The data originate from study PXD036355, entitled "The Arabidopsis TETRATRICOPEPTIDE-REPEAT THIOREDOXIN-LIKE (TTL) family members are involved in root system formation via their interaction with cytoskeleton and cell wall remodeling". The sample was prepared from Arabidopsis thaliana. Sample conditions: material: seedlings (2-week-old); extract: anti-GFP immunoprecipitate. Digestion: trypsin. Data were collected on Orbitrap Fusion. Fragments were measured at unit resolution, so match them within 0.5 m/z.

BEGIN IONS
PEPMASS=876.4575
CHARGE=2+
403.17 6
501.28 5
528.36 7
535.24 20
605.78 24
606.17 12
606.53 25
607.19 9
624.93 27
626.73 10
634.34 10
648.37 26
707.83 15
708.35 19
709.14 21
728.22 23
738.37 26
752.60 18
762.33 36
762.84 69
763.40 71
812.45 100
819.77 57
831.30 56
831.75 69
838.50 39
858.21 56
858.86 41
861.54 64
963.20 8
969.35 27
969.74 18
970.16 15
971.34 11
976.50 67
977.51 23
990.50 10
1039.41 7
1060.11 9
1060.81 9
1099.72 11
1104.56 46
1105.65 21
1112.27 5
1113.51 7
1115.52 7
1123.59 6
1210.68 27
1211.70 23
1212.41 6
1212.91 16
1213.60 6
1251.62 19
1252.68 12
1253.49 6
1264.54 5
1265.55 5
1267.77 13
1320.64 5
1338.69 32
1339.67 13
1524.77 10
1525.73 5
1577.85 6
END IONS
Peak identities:
535.24,y5
762.33,y7 +NL
861.54,y8 +V
976.50,y9 +D
1104.56,y10 +K
1251.62,y11 +F
1338.69,y12 +S
1524.77,y13 +W
762.84,y13^2
812.45,y14^2 +V
501.28,b4
990.50,b8
1577.85,b14
1320.64,y12-18
648.37,y6 or b5
977.51,y9 13C
1105.65,y10 13C
1252.68,y11 13C
1339.67,y12 13C
1525.73,y13 13C
Best hit: KVWSFKDVNLSSGER (confidence 0.99)
Modifications: none; Monoisotopic mass: 1750.9002 Da; Backbone bonds with an ion: 10 of 14; Neutral mass: 1750.900 Da